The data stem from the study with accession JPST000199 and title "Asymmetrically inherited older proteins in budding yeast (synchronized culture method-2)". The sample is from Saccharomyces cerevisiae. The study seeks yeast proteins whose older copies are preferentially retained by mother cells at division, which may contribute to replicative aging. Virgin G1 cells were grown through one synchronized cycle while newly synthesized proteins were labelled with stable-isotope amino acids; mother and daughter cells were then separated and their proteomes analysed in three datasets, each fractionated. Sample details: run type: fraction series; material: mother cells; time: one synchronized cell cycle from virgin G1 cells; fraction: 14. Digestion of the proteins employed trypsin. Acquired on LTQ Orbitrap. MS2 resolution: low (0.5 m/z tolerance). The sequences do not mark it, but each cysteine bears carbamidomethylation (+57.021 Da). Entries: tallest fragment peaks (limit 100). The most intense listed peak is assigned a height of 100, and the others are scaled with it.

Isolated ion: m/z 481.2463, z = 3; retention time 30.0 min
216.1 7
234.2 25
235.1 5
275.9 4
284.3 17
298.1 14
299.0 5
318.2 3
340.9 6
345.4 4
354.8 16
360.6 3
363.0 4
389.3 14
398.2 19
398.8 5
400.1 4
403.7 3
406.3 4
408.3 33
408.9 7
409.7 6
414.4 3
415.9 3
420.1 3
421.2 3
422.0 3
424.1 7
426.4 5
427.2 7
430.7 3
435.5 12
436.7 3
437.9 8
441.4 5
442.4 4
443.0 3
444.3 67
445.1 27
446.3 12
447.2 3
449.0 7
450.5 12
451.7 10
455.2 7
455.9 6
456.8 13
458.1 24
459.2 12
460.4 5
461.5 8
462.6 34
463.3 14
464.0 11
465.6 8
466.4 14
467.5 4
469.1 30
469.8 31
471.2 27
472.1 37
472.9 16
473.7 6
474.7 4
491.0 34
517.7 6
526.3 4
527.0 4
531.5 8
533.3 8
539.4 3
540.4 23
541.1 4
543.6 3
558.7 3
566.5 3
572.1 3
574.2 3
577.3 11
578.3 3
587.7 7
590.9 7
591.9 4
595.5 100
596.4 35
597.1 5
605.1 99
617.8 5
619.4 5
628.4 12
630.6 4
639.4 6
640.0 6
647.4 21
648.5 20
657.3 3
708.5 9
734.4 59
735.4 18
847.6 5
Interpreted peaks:
y2 +SK 234.2
y4 +VE 462.6
y5 +A 533.3
y6 +N 647.4
y7 +S 734.4
y8 +I 847.6
b3 +RWD 458.1
b4 +H 595.5
b5 +I 708.5
b6(2+) +S 398.2
b8(2+) +NA 491.0
b9(2+) +V 540.4
b10(2+) +E 605.1
b4-H2O 577.3
b6-H2O(2+) 389.3
b9-H2O(2+) 531.5
b4(2+) or b7-H2O(3+) 298.1
b5(2+) or b9-H2O(3+) 354.8
b4 M+1 596.4
y7 M+1 735.4
Candidate: RWDHISNAVESK, probability 0.99
Chemical formula: C62H96N20O20 | Precursor error: +4.2 ppm | Matched intensity: 45% | Bond coverage: 8 of 11 | Taxon: Saccharomyces cerevisiae | Measured neutral mass: 1440.717 Da